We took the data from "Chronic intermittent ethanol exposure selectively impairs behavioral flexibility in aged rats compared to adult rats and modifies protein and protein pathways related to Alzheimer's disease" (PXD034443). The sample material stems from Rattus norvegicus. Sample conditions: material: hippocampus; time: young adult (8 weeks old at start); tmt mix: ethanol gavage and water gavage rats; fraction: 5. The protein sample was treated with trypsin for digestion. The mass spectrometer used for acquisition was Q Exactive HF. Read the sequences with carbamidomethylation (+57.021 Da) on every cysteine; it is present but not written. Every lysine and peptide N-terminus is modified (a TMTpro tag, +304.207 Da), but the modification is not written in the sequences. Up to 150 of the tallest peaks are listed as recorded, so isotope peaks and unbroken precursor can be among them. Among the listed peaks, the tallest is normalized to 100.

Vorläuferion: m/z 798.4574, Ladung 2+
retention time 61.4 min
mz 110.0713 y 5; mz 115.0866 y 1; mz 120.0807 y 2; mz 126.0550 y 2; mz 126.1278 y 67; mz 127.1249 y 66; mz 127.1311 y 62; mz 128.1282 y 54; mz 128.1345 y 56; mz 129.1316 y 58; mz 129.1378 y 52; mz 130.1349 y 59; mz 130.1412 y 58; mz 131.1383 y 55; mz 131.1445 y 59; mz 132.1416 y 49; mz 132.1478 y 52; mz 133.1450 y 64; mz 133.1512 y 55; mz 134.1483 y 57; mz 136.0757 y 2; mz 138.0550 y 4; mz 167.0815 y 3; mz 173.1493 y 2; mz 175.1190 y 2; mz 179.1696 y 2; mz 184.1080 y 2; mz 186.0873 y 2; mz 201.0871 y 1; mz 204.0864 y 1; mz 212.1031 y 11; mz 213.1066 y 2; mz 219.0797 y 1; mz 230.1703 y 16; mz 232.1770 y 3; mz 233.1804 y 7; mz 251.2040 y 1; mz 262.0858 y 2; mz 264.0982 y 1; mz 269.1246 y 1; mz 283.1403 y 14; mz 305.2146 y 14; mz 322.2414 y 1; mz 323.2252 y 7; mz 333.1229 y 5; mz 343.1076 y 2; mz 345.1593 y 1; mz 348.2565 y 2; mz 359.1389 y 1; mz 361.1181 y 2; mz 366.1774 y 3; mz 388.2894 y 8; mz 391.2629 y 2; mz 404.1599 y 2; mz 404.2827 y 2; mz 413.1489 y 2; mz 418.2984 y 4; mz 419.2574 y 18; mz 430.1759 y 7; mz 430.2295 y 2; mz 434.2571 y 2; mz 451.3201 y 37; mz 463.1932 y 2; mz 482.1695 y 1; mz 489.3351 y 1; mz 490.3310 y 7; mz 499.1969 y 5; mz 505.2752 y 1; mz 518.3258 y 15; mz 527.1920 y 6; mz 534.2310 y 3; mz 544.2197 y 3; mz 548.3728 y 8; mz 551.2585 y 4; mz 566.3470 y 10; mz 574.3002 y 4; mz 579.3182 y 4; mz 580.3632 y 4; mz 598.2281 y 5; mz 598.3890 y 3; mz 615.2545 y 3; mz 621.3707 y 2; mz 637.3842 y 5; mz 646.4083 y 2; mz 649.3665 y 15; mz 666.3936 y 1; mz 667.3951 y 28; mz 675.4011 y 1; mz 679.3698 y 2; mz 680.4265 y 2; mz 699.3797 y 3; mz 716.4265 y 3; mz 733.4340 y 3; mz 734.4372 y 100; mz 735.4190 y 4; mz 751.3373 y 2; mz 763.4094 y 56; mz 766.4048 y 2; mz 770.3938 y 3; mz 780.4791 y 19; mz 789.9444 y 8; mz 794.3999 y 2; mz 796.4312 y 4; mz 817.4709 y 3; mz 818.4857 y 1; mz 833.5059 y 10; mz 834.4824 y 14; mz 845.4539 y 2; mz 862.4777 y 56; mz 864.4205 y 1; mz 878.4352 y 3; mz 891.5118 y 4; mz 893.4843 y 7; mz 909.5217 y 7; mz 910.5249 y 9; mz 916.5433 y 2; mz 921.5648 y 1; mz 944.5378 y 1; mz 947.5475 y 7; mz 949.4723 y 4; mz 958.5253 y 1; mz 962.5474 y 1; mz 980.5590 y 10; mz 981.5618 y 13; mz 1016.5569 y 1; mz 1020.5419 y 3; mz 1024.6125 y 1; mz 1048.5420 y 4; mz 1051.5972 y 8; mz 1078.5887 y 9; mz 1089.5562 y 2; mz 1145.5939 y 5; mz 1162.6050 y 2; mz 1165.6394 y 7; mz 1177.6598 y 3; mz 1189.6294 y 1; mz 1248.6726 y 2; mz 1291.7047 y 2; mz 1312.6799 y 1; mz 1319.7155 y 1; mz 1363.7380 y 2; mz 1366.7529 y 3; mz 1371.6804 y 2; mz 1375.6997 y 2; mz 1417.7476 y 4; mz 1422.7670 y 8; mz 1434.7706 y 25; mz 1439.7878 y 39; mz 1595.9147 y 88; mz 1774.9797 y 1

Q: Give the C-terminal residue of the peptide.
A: Lysine, K.

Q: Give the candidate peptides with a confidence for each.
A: NVMNVPGEK
Estimated confidence: almost certain

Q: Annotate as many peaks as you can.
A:
y1: 451.3201
y2: 580.3632
y3: 637.3842
y4: 734.4372
y5: 833.5059
y6: 947.5475
y7: 1078.5887
y8: 1177.6598
b1: 419.2574
b2: 518.3258
b3: 649.3665
b4: 763.4094
b5: 862.4777
b7: 1016.5569
b8: 1145.5939
y4-H2O: 716.4265
b5-NH3: 845.4539
a1: 391.2629
a2: 490.3310
a3: 621.3707
a4: 735.4190
a5: 834.4824
precursor-NH3^2: 789.9444
precursor: 1595.9147
int. VMN: 345.1593
intact tag: 305.2146
tag reporter: 126.1278
tag reporter: 127.1249
tag reporter: 127.1311
tag reporter: 128.1282
tag reporter: 128.1345
tag reporter: 129.1316
tag reporter: 129.1378
tag reporter: 130.1349
tag reporter: 130.1412
tag reporter: 131.1383
tag reporter: 131.1445
tag reporter: 132.1416
tag reporter: 132.1478
tag reporter: 133.1450
tag reporter: 133.1512
tag reporter: 134.1483

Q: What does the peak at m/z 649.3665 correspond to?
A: The peak at m/z 649.3665 comes from b3, that is, the first 3 residues (NVM), charge 1+.